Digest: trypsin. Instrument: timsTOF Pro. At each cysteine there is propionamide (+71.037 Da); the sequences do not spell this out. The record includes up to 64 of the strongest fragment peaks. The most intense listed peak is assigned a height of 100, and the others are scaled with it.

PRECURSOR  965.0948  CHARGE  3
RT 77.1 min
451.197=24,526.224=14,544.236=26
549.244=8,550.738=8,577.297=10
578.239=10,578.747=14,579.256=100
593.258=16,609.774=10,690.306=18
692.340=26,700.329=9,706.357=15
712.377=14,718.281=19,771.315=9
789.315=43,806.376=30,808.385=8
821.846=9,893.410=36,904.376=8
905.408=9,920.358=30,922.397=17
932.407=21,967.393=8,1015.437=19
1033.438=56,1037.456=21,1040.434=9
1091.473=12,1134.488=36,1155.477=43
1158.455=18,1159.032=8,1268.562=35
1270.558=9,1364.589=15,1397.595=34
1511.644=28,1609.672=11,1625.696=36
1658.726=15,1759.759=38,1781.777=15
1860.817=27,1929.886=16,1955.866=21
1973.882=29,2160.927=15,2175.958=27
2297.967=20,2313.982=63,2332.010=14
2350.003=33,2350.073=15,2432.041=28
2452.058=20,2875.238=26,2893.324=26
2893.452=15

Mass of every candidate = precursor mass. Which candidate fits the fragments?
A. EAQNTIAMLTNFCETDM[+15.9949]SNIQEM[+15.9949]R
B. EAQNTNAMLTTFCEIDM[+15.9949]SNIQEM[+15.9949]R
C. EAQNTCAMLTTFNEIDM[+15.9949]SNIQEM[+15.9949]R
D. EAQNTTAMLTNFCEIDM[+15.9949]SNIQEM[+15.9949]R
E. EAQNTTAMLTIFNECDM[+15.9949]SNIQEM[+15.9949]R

C, which is EAQNTCAMLTTFNEIDM[+15.9949]SNIQEM[+15.9949]R.

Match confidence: 0.99
Peak labels:
mz,ion
579.26,y4
1033.44,b9
1155.48,y9
789.32,b7
1759.76,y14
893.41,y7
1134.49,b10
1625.70,b14
1268.56,y10
1397.60,y11
2350.00,y19
806.38,y6
920.36,b8
1973.88,y16
1511.64,y12
1860.82,y15
2175.96,y18
692.34,y5
544.24,b5
451.20,y3
1955.87,y16-H2O
2297.97,b20-NH3
718.28,b6
1015.44,b9-H2O
690.31,y11-H2O^2+
922.40,y15-NH3^2+
1658.73,y13
1364.59,b12-H2O
2332.01,y19-H2O
526.22,b5-H2O
1091.47,y9-CH4SO
578.24,y9^2+
1040.43,y8
771.32,b7-H2O